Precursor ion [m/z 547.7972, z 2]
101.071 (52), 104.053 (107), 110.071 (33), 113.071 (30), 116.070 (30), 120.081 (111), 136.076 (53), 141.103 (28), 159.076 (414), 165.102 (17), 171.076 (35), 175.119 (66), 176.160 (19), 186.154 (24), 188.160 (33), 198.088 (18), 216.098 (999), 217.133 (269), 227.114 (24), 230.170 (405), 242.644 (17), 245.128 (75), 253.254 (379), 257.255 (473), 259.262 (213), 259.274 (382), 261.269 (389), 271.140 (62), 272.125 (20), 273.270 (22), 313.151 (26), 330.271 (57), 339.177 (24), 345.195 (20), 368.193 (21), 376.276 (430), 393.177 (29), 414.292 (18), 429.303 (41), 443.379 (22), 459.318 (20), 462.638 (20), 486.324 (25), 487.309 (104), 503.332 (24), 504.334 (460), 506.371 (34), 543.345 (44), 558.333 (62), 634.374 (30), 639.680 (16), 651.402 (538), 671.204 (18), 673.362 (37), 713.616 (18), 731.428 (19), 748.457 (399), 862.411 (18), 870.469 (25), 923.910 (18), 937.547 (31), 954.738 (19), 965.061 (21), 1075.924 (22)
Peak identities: 376.276: y1+ +K(+229.16), 504.334: y2+ +Q, 651.402: y3+ +F, 748.457: y4+ +P, 159.076: b2+ +TG, 216.098: b3+ +G, 486.324: y2-H2O+, 487.309: y2-NH3+, 634.374: y3-NH3+, 731.428: y4-NH3+, 198.088: b3-H2O+, 217.133: internal PF-CO, 245.128: internal PF, 101.071: imm(Q), 104.053: imm(M), 120.081: imm(F), 230.170: whole tag
Likeliest peptide: TGGMPFQK(+229.16)
Estimated confidence: secure, 99%
Lower-ranked matches: none
PTMs: a TMT 6/10/11-plex tag on K8
Backbone bonds with an ion: 6 of 7
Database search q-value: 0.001
Precursor neutral mass: 1093.580 Da

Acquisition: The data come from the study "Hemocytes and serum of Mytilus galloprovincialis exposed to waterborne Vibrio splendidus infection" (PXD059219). The analysed material came from Mytilus galloprovincialis. The sample: run type: fraction series; material: hemocytes; tmt mix: 5 control and 5 Vibrio splendidus infected pools; fraction: high pH fraction 4. Digestion protease: trypsin. Mass spectrometer used: LTQ Orbitrap Elite.